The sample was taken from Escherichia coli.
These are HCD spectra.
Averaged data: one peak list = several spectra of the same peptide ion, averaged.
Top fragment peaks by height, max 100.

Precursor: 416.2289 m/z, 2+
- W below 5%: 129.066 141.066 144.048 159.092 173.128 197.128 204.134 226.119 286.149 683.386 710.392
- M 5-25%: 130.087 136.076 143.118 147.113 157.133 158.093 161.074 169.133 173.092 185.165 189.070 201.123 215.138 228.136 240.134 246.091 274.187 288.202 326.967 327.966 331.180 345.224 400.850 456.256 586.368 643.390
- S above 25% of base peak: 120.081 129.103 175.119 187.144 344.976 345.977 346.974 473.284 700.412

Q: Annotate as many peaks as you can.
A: 700.412 (y(7)); 175.119 (y(1)); 473.284 (y(4)); 643.390 (y(6)); 246.091 (b(3)); 345.224 (y(3)); 189.070 (b(2)); 158.093 (y(1)-NH3); 456.256 (y(4)-NH3); 161.074 (a(2)); 586.368 (y(5)); 228.136 (internal-GGL); 274.187 (y(2)); 683.386 (y(7)-NH3)

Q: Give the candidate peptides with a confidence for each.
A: MGGLQAVR
Chance of being right: 0.99

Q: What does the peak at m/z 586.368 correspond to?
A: m/z 586.368 corresponds to y(5), i.e. the last 5 residues (LQAVR), charge 1+.

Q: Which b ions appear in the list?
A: b2 and b3.

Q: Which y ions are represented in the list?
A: y1, y2, y3, y4, y5, y6 and y7.